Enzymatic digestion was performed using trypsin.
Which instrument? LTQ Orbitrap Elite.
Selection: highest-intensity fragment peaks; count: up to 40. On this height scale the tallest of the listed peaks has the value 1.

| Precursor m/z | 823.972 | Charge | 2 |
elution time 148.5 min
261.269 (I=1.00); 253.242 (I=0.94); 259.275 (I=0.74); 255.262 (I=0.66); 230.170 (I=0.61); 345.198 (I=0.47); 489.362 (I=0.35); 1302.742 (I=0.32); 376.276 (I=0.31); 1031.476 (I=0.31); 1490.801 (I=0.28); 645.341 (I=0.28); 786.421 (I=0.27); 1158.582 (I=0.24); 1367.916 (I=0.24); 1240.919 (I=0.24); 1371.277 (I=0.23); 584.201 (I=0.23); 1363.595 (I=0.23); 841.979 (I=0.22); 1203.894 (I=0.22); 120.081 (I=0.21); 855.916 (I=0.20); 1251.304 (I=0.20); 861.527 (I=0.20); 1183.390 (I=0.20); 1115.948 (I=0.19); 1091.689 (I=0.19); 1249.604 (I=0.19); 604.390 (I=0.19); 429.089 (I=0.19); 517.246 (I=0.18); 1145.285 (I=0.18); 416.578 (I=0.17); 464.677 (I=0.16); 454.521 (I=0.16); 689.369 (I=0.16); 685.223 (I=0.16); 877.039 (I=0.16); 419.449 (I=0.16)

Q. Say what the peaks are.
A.
tag ion	230.17
b1	345.20
y2	489.36
y11	1302.74
y1	376.28
b6	786.42
b10	1158.58
y6	861.53
y3	604.39
b3	517.25

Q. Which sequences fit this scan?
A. [TMT6plex]-N[Deamidated]GDGVISVADLK[TMT6plex] (prob. 0.99)